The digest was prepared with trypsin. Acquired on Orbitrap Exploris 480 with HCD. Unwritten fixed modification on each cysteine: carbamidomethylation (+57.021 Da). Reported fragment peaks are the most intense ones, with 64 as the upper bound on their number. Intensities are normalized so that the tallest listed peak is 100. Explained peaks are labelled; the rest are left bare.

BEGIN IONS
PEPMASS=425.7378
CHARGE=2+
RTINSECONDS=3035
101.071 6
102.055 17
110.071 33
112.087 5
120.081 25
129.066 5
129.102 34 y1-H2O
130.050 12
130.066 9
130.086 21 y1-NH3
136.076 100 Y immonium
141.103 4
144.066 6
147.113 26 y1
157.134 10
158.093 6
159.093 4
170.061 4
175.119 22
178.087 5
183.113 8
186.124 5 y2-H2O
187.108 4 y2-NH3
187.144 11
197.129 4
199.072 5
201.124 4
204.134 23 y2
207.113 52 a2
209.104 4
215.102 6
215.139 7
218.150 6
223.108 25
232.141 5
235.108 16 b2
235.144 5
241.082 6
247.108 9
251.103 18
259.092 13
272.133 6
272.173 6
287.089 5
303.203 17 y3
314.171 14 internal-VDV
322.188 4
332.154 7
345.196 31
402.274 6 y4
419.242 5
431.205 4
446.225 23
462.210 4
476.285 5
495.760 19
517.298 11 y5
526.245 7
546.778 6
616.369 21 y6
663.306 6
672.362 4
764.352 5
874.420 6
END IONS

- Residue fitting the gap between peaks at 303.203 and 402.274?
  The match is valine (V): gap 99.071, residue mass 99.068.

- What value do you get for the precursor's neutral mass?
  849.461 Da, i.e. (m/z − 1.00728) × 2.

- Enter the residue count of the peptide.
  Its length is 8 residues.

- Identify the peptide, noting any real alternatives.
  AYVDVVGK [confident, 99%]

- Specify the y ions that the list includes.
  y1, y2, y3, y4, y5 and y6.

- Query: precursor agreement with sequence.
  The computed m/z is 425.7371; the error is therefore +1.7 ppm.

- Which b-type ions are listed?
  b2.